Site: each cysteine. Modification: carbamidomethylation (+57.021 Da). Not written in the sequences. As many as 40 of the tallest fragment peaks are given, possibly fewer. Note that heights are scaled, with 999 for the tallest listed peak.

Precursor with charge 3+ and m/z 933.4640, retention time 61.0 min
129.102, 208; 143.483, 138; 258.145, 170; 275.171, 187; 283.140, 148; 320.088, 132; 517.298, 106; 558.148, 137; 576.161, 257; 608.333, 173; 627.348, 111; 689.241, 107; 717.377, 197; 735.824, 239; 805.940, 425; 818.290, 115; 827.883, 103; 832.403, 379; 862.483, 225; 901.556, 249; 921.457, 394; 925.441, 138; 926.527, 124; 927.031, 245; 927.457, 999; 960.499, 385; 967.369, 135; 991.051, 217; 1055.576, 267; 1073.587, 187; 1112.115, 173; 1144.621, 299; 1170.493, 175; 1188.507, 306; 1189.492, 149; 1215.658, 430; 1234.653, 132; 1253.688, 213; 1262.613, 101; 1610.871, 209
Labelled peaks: 129.102 (y(1)-H2O); 258.145 (y(2)-NH3); 275.171 (y(2)); 283.140 (internal PNA); 517.298 (y(4)); 558.148 (b(4)-H2O); 576.161 (b(4)); 608.333 (y(11) 2+); 689.241 (b(5)); 717.377 (y(6)); 735.824 (b(12) 2+); 805.940 (y(15) 2+); 818.290 (b(6)); 827.883 (b(14) 2+); 832.403 (y(7)); 862.483 (y(16) 2+); 926.527 (y(17) 2+); 927.031 (y(17) 2+ isotope); 927.457 (precursor-H2O 3+); 960.499 (y(8)); 991.051 (y(18) 2+); 1055.576 (y(19) 2+); 1073.587 (y(9)); 1112.115 (y(20) 2+); 1144.621 (y(10)); 1170.493 (b(9)-H2O); 1188.507 (b(9)); 1215.658 (y(11)); 1262.613 (b(22) 2+); 1610.871 (y(15))
Candidate peptides:
- [Acetyl]-ECDELEEKLPNAIAALKDAELEQK [very low]

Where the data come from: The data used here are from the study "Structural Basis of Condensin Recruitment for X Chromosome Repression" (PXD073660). The sample derives from Caenorhabditis elegans. Recorded for this sample: treatment: BS3 cross-linking; dose: 0.5 mM BS3; extract: in-gel trypsin digest of cross-linked bands. Protease for the digest: trypsin. Spectra from Orbitrap Ascend.